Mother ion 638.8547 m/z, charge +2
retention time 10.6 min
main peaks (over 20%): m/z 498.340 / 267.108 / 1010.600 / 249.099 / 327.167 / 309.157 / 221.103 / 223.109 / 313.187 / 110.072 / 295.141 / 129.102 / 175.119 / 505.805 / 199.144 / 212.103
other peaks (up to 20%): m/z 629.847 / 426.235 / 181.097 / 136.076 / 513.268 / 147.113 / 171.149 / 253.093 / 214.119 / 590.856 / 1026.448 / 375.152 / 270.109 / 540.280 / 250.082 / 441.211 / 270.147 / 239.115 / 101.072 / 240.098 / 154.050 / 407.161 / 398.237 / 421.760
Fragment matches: {"y1 +R": 175.119, "y4 +PLL": 498.340, "y7++ +TKD": 421.760, "y9 +PA": 1010.600, "y9++": 505.805, "b2 +EH": 267.108, "b2-H2O": 249.099, "a2": 239.115, "p-H2O++": 629.847, "internal-PAT": 270.147, "internal-PATKD": 513.268, "immonium H": 110.072}
Candidates, best first:
* EHPATKDPLLR [90%]
Mods: none; Formula: C56H93N17O17; Calculated mass: 1275.6935 Da; Backbone bonds with an ion: 4 of 10; Source protein: Protein tweety homolog 3 (Ttyh3, Q6P5F7); Position in protein: 335-345; Organism: Mus musculus; Residues the ladder does not order: E1-H2, P3-A4, T5-D7, P8-L10

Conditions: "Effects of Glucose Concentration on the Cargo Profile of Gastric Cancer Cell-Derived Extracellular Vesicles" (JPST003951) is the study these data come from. The sample was prepared from Mus musculus. The sample: strain: GAN-KP gastric cancer cells; material: extracellular vesicles from conditioned medium. Peptides were generated by digestion with trypsin. The mass spectrometer was Q Exactive.